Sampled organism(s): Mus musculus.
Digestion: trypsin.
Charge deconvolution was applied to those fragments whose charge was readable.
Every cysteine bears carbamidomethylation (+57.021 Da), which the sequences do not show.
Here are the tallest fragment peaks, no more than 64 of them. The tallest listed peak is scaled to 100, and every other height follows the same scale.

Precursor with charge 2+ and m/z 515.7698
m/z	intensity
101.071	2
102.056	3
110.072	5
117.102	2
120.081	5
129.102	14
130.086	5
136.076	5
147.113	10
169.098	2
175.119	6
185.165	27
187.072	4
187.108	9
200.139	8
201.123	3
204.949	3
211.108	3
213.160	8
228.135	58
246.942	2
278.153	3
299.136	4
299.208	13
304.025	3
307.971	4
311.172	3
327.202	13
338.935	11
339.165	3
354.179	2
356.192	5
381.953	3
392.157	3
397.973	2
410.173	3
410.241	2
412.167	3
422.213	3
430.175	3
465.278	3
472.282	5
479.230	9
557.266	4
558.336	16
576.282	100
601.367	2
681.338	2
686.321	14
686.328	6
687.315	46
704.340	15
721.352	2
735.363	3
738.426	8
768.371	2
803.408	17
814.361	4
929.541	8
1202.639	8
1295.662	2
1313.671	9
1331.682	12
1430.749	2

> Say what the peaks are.
147.11 → y(1)
278.15 → y(2)
479.23 → y(5)
576.28 → y(6)
704.34 → y(7)
803.41 → y(8)
228.14 → b(3)
327.20 → b(4)
129.10 → y(1)-H2O
130.09 → y(1)-NH3
686.33 → y(7)-H2O
687.32 → y(7)-NH3
200.14 → a(3)
299.21 → a(4)
185.17 → int(LV-CO)
213.16 → int(LV)
299.14 → int(PGGS)
430.18 → int(PGGSM)
101.07 → imm(Q)

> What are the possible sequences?
  GGLVQPGGSMK [99%]

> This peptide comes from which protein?
Ig heavy chain V-III region A4 (P01796), residues 9 to 19 (shared; other genes: 14).

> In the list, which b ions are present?
b3 and b4.

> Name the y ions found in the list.
y1, y2, y5, y6, y7 and y8.